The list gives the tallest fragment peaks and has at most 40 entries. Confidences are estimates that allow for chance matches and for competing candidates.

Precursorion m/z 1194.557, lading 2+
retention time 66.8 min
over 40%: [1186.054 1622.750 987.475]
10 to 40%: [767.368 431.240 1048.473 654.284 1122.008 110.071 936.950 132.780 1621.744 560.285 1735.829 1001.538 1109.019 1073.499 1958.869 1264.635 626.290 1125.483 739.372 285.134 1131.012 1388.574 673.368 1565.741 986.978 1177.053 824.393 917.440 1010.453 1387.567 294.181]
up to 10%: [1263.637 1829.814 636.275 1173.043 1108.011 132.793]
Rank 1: ATAGDTHLGGEDFDNTLLEHFK (confident, 99%)
Precursor neutral mass: 2387.099 Da; Residues whose order the peaks leave open: A1-D5, T6-H7, G10-E11, F13-D14, N15-L17, F21-K22
Fragment ions:
- 110.071: H immonium
- 285.134: int(HF)
- 294.181: y2
- 431.240: y3
- 560.285: y4
- 626.290: a7
- 636.275: b7-H2O
- 654.284: b7
- 673.368: y5
- 739.372: a8
- 767.368: b8
- 824.393: b9
- 986.978: y17(2+)
- 1001.538: y8
- 1010.453: b11
- 1125.483: b12
- 1186.054: precursor-NH3(2+)
- 1263.637: y10
- 1387.567: b14
- 1388.574: b14+i
- 1621.744: y14

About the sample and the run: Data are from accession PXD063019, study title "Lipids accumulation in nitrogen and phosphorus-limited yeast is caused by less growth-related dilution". Organisms in this study: Yarrowia lipolytica and Rhodotorula toruloides. Sample conditions: strain: IFO0880; material: cells; method: label-free data-dependent acquisition, Orbitrap Fusion Lumos. Digestion was done with trypsin. Peptide fragmentation: HCD.